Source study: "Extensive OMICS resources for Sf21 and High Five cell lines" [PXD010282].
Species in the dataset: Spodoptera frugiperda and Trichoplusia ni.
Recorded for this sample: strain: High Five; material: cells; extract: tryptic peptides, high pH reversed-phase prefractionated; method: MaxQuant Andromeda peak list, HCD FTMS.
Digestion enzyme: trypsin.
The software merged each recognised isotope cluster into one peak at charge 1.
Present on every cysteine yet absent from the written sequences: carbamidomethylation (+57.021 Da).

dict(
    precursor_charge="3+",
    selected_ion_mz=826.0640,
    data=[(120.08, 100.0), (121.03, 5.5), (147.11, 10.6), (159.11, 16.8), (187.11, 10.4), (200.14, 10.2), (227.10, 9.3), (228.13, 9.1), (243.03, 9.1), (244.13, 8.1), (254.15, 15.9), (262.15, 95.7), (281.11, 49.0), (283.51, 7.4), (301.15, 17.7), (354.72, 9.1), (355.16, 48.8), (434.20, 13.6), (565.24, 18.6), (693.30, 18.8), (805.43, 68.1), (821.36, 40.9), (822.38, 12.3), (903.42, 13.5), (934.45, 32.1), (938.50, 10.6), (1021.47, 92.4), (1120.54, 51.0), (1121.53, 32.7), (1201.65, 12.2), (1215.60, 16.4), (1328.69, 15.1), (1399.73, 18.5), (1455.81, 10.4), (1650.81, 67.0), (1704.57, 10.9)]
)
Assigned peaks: y2 262.15, y9 1021.47, y10 1120.54, PEQ internal 355.16, y7 821.36, y8 934.45, y6 693.30, y5 565.24, b3 301.15, a2 159.11, y4 434.20, b8 903.42, b2 187.11, NL-28 internal 200.14, PE internal 227.10, NL internal 228.13
Peptide: SVNLDSWTPEQVVSLQQMGN[Deamidated]SR
Chance of being right: 0.99
Modifications: deamidation on N20
Calculated monoisotopic mass: 2475.1700 Da
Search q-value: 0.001
Observed mass: 2475.170 Da
Residues the ladder does not order: S1-V2, L4-T8, P9-V12, G19-N20, S21-R22